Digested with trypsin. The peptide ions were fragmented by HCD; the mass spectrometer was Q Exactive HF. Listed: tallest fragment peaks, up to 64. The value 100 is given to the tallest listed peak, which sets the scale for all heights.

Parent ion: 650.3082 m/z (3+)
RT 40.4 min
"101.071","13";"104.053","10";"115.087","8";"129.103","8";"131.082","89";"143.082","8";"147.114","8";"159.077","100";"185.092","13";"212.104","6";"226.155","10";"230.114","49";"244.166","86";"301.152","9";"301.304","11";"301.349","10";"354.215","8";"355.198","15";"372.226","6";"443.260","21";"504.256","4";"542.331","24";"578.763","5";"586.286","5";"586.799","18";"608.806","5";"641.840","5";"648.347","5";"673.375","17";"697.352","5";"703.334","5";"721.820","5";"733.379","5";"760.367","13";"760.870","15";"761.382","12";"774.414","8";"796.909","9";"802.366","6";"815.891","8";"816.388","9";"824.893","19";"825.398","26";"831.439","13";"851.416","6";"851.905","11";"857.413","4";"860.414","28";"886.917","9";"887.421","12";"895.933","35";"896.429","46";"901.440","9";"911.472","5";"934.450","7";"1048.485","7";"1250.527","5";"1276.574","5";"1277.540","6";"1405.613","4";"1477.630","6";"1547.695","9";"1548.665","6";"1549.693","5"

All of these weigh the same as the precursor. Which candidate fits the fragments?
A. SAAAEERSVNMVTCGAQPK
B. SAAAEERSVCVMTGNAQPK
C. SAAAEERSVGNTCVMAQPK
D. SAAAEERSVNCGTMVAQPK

The answer is D.

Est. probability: 0.90
Fragment matches: 101.071 (imm. Q), 104.053 (imm. M), 115.087 (AA-CO internal), 129.103 (y1-H2O), 131.082 (a2), 143.082 (AA internal), 147.114 (y1), 159.077 (b2), 212.104 (b3-H2O), 226.155 (y2-H2O), 230.114 (b3), 244.166 (y2), 301.152 (b4), 354.215 (y3-H2O), 355.198 (y3-NH3), 372.226 (y3), 443.260 (y4), 542.331 (y5), 673.375 (y6), 760.367 (y14^2), 760.870 (y14^2+i), 774.414 (y7), 802.366 (b8), 815.891 (y15-H2O^2), 816.388 (y15-NH3^2), 824.893 (y15^2), 825.398 (y15^2+i), 831.439 (y8), 851.416 (y16-H2O^2), 851.905 (y16-NH3^2), 860.414 (y16^2), 886.917 (y17-H2O^2), 887.421 (y17-NH3^2), 895.933 (y17^2), 896.429 (y17^2+i), 901.440 (b9), 934.450 (y9), 1048.485 (y10), 1276.574 (b13)